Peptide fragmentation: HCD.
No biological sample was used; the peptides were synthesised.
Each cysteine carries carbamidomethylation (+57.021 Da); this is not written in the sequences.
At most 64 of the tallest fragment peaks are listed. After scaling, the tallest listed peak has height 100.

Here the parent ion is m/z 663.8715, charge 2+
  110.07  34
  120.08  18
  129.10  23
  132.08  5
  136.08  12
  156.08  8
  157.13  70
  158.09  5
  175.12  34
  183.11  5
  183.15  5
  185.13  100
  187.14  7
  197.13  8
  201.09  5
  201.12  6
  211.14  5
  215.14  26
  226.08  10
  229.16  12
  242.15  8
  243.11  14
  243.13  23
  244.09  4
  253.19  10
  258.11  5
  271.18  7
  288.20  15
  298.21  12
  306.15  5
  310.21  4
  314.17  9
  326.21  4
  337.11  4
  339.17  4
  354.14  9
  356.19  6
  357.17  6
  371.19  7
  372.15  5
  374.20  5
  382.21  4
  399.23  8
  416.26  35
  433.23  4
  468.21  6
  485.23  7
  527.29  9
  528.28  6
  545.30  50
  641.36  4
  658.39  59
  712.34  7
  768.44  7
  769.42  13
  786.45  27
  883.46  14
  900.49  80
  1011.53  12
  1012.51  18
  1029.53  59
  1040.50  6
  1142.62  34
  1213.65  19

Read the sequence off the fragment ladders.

The precursor ion (m/z 663.8715, charge 2+) has a neutral mass of 1325.728 Da.

With water plus a proton (19.018) as the starting point, the y ladder from the C-terminus reads:
y1 175.12: +156.10 = R
y2 288.20: +113.08 = L/I
y3 416.26: +128.06 = Q
y4 545.30: +129.04 = E
y5 658.39: +113.09 = L/I
y6 786.45: +128.06 = Q
y7 900.49: +114.04 = N
y8 1029.53: +129.04 = E
y9 1142.62: +113.09 = L/I
y10 1213.65: +71.03 = A
Step from the final y ion to the whole peptide (MH+): 113.09 = L/I

Reading the b ions from the N-terminus, with a proton (1.007) as the start:
b2 185.13: +184.12 = a gap that could be A + L/I
b3 298.21: +113.08 = L/I

The peptide that matches is IALENQLEQLR, with a calculated mass of 1325.730 Da. Note that the steps do not separate L from I.

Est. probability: 99%
Labelled peaks: 157.13 is a2 | 158.09 is y1-NH3 | 175.12 is y1 | 185.13 is b2 | 215.14 is int. LE-CO | 226.08 is int. EN-H2O | 242.15 is int. QL | 243.11 is int. NQ | 243.13 is int. LE | 244.09 is int. EN | 258.11 is int. EQ | 271.18 is y2-NH3 | 288.20 is y2 | 298.21 is b3 | 314.17 is int. ALE | 354.14 is int. ENQ-H2O | 356.19 is int. NQL | 371.19 is int. QLE | 372.15 is int. ENQ | 399.23 is y3-NH3 | 416.26 is y3 | 527.29 is y4-H2O | 528.28 is y4-NH3 | 545.30 is y4 | 641.36 is y5-NH3 | 658.39 is y5 | 768.44 is y6-H2O | 769.42 is y6-NH3 | 786.45 is y6 | 883.46 is y7-NH3 | 900.49 is y7 | 1011.53 is y8-H2O | 1012.51 is y8-NH3 | 1029.53 is y8 | 1142.62 is y9 | 1213.65 is y10